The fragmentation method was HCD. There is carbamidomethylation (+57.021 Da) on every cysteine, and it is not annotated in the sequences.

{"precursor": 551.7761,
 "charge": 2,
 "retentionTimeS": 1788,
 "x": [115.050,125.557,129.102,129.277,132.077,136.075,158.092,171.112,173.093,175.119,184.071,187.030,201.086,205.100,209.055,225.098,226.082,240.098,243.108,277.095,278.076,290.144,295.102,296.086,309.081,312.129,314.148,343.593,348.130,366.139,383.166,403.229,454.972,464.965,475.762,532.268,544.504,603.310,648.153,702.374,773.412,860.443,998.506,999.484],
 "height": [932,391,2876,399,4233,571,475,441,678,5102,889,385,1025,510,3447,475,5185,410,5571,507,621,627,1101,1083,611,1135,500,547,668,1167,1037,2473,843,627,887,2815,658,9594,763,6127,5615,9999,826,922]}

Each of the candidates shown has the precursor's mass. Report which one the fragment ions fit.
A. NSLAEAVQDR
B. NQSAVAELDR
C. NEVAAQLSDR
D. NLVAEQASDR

Result: B, NQSAVAELDR. b and y ions matched in the spectrum: 2 for A, 9 for B, 2 for C and 2 for D.

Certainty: 0.99
Peaks accounted for: 175.119 is y1; 290.144 is y2; 403.229 is y3; 532.268 is y4; 603.310 is y5; 702.374 is y6; 773.412 is y7; 860.443 is y8; 243.108 is b2; 158.092 is y1-NH3; 225.098 is b2-H2O; 226.082 is b2-NH3; 312.129 is b3-H2O; 383.166 is b4-H2O; 171.112 is internal-AV; 173.093 is internal-AE-CO; 201.086 is internal-AE